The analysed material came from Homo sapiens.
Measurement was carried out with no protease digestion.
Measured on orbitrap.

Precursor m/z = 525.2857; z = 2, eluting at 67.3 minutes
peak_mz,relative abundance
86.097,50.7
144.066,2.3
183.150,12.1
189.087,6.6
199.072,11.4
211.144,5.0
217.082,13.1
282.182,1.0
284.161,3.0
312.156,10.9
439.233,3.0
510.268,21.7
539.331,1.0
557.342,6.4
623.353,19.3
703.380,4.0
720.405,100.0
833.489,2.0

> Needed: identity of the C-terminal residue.
Tyrosine [Y].

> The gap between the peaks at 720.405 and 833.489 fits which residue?
Difference 113.084, in line with leucine or isoleucine (L/I) (residue mass 113.084).

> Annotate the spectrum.
439.233 y3 +TRY, 510.268 y4 +A, 623.353 y5 +L, 720.405 y6 +P, 833.489 y7 +L, 217.082 b2 +DT, 703.380 y6-NH3, 199.072 b2-H2O, 312.156 b3-H2O, 189.087 a2, 183.150 internal LP-CO, 211.144 internal LP, 282.182 internal PLA, 539.331 internal PLATR, 86.097 immonium L/I

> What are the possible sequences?
DTLPLATRY
Reliability: confident
Alternatives: nothing close

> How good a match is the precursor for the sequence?
Theoretical m/z 525.2849; mass error +1.5 ppm.

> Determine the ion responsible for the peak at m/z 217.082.
m/z 217.082 is identified as b2, representing the first 2 residues (DT), charge 1+.

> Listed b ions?
b2.